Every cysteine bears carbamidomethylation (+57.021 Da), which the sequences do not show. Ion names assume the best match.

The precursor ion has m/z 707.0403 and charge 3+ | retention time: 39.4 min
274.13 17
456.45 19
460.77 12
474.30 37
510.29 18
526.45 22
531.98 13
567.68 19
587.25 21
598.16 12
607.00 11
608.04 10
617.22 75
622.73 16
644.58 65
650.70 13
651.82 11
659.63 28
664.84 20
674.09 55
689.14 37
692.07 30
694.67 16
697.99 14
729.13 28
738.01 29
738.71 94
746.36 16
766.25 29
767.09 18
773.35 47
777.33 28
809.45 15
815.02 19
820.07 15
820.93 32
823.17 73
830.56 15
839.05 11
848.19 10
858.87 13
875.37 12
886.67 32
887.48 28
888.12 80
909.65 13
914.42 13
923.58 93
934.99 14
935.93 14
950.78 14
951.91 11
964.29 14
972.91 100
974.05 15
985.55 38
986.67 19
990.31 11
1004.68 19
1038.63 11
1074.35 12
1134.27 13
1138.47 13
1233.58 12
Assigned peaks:
* 274.13 = y2
* 474.30 = y4
* 567.68 = b10^2
* 587.25 = y5
* 617.22 = b11^2
* 644.58 = y6
* 674.09 = b12^2
* 738.71 = b13^2
* 773.35 = y7
* 823.17 = b15^2
* 875.37 = b8-H2O
* 886.67 = y8
* 888.12 = b16^2
* 923.58 = b17^2
* 972.91 = b18^2
* 985.55 = y9
* 986.67 = y9 M+1
* 1233.58 = b11
Interpretation: AKEYDASQIQVLEGLEAVR
Estimated probability: 99%
PTMs: none
Calculated monoisotopic mass: 2118.0957 Da
Mass error: +1.6 ppm
Backbone bonds with an ion: 9 of 18
Residues the ladder does not order: A1-Q10

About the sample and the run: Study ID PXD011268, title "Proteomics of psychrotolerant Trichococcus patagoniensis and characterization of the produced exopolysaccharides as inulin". The sample was obtained from Trichococcus patagoniensis. Proteins were cut into peptides with trypsin. Spectra from LTQ Orbitrap, fragmentation method CID. Fragment m/z values are accurate only to about 0.5.